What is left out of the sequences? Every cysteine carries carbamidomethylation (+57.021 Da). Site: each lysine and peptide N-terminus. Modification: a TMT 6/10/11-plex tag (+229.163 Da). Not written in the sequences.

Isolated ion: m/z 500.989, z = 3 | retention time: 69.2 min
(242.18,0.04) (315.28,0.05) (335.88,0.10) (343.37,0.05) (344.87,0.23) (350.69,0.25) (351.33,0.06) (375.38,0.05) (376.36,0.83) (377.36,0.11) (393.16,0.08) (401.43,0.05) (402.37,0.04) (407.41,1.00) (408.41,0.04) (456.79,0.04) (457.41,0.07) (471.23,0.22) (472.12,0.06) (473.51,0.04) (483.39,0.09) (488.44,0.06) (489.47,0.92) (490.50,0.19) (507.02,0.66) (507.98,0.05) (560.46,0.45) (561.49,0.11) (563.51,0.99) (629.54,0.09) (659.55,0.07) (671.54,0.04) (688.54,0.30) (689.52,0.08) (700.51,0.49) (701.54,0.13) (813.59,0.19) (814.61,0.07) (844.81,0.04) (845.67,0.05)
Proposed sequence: ATVQAIQAIK - very strong, 99%
Chemical formula: C62[13C]8H123N15[15N]2O18
Backbone bonds with an ion: 7 of 9
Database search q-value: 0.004
From protein: Allophycocyanin beta chain (apcB, P06113)
Taxon: Synechococcus sp.
Neutral mass: 1499.945 Da
Termini: one end was not made by the enzyme
Residues the ladder does not order: A1-T2, V3-Q4
What each peak is:
376.36: y1
489.47: y2
560.46: y3
688.54: y4
344.87: y4²⁺
401.43: y5²⁺
402.37: b2
629.54: b4
700.51: b5
350.69: b5²⁺
813.59: b6
407.41: b6²⁺
471.23: b7²⁺
507.02: b8²⁺
563.51: b9²⁺
671.54: y4-NH3
483.39: b3-H2O
377.36: y1 iso1
490.50: y2 iso1
561.49: y3 iso1
689.52: y4 iso1
701.54: b5 iso1
814.61: b6 iso1

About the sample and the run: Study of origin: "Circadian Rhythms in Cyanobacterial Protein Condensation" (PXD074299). Taxonomy: Synechococcus elongatus PCC 7942 = FACHB-805. Sample details: strain: PCC 7942; time: dusk; extract: soluble supernatant fraction. The peptides result from digestion with trypsin. Spectra were acquired by CID fragmentation; the instrument was Orbitrap Fusion Lumos. Fragment m/z values are accurate only to about 0.5.